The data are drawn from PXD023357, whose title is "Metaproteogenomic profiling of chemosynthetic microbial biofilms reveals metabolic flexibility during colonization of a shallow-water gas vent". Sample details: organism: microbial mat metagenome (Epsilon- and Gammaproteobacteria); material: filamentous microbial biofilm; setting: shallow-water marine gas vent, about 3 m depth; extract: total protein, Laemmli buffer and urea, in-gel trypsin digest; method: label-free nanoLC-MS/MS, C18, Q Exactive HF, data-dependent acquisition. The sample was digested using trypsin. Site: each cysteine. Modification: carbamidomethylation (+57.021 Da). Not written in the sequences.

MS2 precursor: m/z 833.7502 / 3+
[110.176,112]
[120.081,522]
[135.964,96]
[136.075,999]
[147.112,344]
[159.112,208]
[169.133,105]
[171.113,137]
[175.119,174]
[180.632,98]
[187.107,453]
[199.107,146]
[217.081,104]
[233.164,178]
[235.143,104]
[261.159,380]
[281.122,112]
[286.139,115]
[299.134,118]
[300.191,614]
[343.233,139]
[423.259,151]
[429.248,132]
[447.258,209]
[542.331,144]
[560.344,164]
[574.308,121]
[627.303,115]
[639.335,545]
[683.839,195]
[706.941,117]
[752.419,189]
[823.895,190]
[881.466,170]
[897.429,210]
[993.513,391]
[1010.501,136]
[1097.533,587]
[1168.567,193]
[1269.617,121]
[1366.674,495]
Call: SVLFIMGSPGGSPTASEELSEYLK (0.99)
Monoisotopic mass: 2498.2251 Da
Intensity explained: 81%
Backbone bonds with an ion: 14 of 23
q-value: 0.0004
Stretches of unproven order: S1-V2, M6-S12, S20-E21, Y22-L23
Peak labels: {"y1": 147.112, "y3": 423.259, "y5": 639.335, "y6": 752.419, "y7": 881.466, "y8": 1010.501, "y9": 1097.533, "y10": 1168.567, "y11": 1269.617, "y12": 1366.674, "y12++": 683.839, "b2": 187.107, "b3": 300.191, "b4": 447.258, "b5": 560.344, "y16-H2O++": 823.895, "b4-H2O": 429.248, "b5-H2O": 542.331, "a2": 159.112, "internal PT-CO": 171.113, "internal PT": 199.107, "internal SE": 217.081, "internal LF-CO": 233.164, "internal LF": 261.159, "internal SPT": 286.139, "internal GSPG": 299.134, "imm F": 120.081, "imm Y": 136.075}